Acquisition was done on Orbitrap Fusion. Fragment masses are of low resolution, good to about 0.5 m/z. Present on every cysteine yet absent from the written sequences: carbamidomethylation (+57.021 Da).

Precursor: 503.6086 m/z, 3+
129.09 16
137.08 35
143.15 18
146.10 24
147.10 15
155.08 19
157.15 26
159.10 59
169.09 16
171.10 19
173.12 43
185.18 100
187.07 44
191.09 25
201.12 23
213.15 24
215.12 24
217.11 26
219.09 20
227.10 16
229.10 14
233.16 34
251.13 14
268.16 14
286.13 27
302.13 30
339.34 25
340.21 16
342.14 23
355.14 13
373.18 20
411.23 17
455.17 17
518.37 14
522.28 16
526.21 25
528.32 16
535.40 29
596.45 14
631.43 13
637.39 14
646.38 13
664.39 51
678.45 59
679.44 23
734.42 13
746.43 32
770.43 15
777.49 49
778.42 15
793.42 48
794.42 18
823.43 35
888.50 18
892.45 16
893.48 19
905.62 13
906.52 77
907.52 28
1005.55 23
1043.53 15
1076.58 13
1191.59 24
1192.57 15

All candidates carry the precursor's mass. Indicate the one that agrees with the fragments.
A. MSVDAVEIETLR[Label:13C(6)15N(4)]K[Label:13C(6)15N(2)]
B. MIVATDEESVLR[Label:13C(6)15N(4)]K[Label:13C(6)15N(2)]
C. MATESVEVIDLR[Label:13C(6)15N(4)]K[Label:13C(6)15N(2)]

A, peptide MSVDAVEIETLR[Label:13C(6)15N(4)]K[Label:13C(6)15N(2)]. Matched b and y ions stand at 11 for A, 2 for B and 2 for C.

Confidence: very high
Peaks accounted for:
y1: 155.08
y4: 535.40
y4++: 268.16
y5: 664.39
y6: 777.49
y7: 906.52
y8: 1005.55
y9: 1076.58
y10: 1191.59
y10++: 596.45
b2: 219.09
b6++: 302.13
y1-H2O: 137.08
y4-NH3: 518.37
y7-H2O: 888.50
b2-H2O: 201.12
a2: 191.09
y6 13C: 778.42
y7 13C: 907.52
y10 13C: 1192.57